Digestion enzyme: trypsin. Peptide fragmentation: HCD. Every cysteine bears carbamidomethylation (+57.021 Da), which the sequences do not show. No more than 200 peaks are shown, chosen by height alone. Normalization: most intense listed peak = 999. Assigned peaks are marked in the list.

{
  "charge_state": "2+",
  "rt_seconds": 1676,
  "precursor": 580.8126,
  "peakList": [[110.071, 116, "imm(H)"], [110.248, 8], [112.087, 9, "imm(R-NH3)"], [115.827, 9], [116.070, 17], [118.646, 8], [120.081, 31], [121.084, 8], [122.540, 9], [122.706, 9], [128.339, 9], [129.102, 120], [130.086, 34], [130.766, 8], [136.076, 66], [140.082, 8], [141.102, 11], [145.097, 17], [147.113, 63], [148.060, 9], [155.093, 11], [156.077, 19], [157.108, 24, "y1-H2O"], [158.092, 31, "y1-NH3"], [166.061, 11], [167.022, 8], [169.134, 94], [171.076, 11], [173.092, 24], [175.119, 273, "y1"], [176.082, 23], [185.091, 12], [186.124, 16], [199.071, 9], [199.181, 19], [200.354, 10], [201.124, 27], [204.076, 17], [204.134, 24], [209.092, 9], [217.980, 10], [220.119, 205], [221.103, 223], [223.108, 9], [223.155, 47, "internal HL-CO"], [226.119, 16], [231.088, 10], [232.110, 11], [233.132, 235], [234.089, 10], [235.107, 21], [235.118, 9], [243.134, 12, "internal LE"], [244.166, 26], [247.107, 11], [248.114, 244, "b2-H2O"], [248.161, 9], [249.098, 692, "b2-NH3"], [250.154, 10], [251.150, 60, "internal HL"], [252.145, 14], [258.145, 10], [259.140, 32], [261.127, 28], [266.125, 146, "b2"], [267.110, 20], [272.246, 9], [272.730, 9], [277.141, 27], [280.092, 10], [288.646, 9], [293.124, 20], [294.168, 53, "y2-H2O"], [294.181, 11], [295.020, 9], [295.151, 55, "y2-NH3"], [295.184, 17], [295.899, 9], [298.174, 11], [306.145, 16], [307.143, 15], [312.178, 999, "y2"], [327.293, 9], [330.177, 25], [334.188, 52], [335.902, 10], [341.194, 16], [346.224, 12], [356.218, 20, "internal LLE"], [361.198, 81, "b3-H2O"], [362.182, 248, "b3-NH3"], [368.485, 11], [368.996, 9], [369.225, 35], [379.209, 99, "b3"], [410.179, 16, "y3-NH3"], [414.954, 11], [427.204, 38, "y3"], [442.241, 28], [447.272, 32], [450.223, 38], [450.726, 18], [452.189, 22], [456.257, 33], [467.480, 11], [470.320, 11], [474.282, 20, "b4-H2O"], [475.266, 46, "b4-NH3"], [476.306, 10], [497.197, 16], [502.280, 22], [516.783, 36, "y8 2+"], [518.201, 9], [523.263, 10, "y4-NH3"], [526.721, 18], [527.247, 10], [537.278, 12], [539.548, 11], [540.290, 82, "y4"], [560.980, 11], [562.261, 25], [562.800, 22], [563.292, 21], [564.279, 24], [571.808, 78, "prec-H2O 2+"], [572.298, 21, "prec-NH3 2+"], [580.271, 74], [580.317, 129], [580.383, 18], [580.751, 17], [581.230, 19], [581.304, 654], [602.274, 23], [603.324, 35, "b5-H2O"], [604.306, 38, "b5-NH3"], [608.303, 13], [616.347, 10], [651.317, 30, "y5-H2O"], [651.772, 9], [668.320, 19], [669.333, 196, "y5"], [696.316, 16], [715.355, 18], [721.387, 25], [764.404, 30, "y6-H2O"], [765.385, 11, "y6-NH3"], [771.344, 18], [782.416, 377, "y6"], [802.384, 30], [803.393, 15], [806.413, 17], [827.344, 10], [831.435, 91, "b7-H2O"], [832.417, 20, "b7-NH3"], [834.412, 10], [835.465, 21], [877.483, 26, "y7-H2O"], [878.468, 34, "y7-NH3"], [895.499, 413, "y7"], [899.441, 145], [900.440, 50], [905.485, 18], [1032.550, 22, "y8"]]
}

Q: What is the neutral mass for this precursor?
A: Neutral mass: 1159.611 Da; formula: (m/z − 1.00728) × 2.

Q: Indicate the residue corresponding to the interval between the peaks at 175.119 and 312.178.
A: Gap of 137.059 observed, consistent with residue mass 137.059 for histidine (H).

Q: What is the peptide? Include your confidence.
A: QHLLEIDHR
Confidence: 99%